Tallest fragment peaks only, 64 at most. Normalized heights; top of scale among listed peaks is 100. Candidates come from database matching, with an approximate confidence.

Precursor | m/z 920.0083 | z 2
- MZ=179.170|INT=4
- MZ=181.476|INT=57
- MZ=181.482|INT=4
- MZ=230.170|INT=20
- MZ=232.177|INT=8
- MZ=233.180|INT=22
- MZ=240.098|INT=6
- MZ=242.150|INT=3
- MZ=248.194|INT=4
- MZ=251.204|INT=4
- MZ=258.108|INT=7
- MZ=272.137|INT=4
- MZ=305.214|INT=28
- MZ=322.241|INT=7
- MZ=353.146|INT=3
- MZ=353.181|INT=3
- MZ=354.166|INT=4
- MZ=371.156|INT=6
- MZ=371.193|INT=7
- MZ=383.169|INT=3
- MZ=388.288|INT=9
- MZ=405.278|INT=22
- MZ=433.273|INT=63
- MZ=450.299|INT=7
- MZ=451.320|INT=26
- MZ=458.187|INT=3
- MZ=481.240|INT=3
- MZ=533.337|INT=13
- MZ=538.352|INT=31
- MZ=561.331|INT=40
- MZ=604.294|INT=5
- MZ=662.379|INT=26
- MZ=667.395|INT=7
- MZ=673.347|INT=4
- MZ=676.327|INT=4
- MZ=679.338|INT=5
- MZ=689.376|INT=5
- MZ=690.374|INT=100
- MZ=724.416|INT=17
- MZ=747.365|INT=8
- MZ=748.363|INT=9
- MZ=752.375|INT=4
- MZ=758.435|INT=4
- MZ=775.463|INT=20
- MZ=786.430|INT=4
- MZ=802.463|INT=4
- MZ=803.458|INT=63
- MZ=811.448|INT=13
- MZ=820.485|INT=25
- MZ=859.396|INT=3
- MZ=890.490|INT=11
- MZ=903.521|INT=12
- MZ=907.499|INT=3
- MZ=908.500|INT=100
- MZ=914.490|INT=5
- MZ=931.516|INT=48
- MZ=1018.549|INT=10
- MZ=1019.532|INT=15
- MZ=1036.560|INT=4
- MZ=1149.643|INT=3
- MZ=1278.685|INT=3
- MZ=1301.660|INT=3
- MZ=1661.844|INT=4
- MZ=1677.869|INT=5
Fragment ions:
- y6, 908.500
- b3, 690.374
- b1, 433.273
- b4, 803.458
- b5, 931.516
- b2, 561.331
- y2, 538.352
- cleaved tag, 305.214
- a3, 662.379
- y1, 451.320
- a1, 405.278
- a4, 775.463
- y4, 724.416
- y7-NH3, 1019.532
- a2, 533.337
- y5, 811.448
- a5, 903.521
- y6-H2O, 890.490
- y7-H2O, 1018.549
- internal QE, 258.108
- y3, 667.395
- internal QEL, 371.193
- internal QE-H2O, 240.098
- internal PSGE, 371.156
- b5-NH3, 914.490
- b3-NH3, 673.347
- b4-NH3, 786.430
- y7, 1036.560
- b9, 1301.660
- y9, 1278.685
- internal LQ, 242.150
- internal QEL-H2O, 353.181
- y8, 1149.643
- internal PSGES, 458.187
Hits: {"(tmtpro)-QQELQPSGESK(tmtpro)": "confident, 99%"}
Elemental formula: C66[13C]14H133N17[15N]4O27
Calculated monoisotopic mass: 1838.0031 Da
Mass error: -0.6 ppm
Cleavages seen: 10 of 10
Source protein: Dystonin (Dst, Q91ZU6)
Protein positions: 1534-1544

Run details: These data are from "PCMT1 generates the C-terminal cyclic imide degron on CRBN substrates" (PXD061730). Species listed for the study: Homo sapiens and Mus musculus. Sample conditions: run type: fraction series; material: hippocampus; tmt channels: wild type and Crbn knockout mice (4 each); fraction: 14. The protein sample was treated with trypsin for digestion. The fragmentation method was HCD, and the measurements were made on Orbitrap Eclipse.